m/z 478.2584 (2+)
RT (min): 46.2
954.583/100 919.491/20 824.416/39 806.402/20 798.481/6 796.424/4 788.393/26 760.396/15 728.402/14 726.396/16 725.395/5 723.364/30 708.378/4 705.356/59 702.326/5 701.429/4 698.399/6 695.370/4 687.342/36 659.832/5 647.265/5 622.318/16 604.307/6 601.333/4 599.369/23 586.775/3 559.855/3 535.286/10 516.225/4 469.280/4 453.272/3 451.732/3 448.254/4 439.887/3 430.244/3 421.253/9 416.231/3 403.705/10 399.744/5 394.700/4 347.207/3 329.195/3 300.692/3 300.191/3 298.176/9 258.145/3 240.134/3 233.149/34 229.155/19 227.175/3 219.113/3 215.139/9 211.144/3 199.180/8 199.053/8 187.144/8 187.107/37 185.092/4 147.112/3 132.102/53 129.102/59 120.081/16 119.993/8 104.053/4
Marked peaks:
- 132.102: y1
- 233.149: y2
- 347.207: b3
- 448.254: b4
- 535.286: b5
- 622.318: b6
- 723.364: b7
- 824.416: b8
- 215.139: y2-H2O
- 329.195: b3-H2O
- 430.244: b4-H2O
- 604.307: b6-H2O
- 705.356: b7-H2O
- 806.402: b8-H2O
- 403.705: b8-H2O^2
- 695.370: a7
- 796.424: a8
- 120.081: imm(F)
Best candidate: KAFTSSTTL, probability 0.99
Chemical formula: C42H70N10O15; Monoisotopic mass: 954.5022 Da; Error: +0.0 ppm; Intensity explained: 38%; Bond coverage: 6 of 8; Protein match: Zinc finger protein 721 (ZNF721, Q8TF20); Taxon: Homo sapiens

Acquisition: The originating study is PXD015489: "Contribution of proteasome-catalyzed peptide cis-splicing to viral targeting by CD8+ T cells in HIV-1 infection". Organism of origin: Homo sapiens. Sample conditions: strain: CD4.221 HLA-C*03:03 transfectant; material: B cell line cells; treatment: HIV-1 NL4-3 infection; extract: HLA class I-bound peptides (W6/32 immunoprecipitation). The analysis was done without digesting the sample with a protease. Data were collected on Orbitrap Fusion Lumos.